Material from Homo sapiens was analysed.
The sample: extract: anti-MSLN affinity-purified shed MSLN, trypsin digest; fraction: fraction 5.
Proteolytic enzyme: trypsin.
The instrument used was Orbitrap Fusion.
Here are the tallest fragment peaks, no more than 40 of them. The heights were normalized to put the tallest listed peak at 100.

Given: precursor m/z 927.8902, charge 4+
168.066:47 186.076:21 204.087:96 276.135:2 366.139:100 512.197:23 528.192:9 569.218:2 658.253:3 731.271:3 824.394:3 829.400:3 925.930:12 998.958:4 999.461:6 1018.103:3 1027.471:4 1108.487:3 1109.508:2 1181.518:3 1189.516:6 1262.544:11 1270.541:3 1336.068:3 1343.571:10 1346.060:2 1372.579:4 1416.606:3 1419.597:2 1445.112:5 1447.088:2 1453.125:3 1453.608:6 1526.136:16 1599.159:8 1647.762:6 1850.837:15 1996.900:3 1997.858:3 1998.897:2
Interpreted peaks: no assignments
Ranking: no confident match
Measured neutral mass: 3707.532 Da